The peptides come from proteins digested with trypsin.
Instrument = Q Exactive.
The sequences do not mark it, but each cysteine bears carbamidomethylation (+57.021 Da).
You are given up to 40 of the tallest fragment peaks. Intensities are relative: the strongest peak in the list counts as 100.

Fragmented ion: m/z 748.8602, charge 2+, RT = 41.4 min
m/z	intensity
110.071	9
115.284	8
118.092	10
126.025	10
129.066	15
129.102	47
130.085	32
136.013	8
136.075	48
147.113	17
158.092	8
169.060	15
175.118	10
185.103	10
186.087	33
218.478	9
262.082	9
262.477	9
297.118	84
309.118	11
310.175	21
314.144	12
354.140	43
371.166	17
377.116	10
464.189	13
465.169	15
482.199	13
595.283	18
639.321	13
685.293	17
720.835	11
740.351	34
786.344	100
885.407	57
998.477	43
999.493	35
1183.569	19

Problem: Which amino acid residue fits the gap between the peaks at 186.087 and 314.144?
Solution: Spacing 128.057 -> glutamine (Q), residue mass 128.059.

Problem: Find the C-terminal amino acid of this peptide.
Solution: Lysine, K.

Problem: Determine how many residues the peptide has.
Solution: A total of 14 residues.

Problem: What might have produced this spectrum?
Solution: QGQGQLVTCSGAYK
Chance of being right: 0.99

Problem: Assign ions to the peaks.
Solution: [(786.344, "y7"), (297.118, "b3-NH3"), (885.407, "y8"), (136.075, "Y immonium"), (129.102, "y1-H2O"), (354.140, "b4-NH3"), (740.351, "p-NH3²⁺"), (186.087, "b2"), (130.085, "y1-NH3"), (310.175, "y2"), (1183.569, "y11"), (595.283, "b6-NH3"), (371.166, "b4"), (685.293, "y6"), (147.113, "y1"), (169.060, "b2-NH3"), (129.066, "int. GA"), (482.199, "b5-NH3"), (314.144, "b3"), (262.082, "int. TC"), (158.092, "a2")]

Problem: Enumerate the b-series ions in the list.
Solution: b2, b3 and b4.

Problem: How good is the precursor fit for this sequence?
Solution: The deviation from the calculated m/z of 748.8617 is -2.1 ppm.

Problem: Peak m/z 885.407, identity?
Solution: m/z 885.407 = y8; the last 8 residues (VTCSGAYK), charge 1+.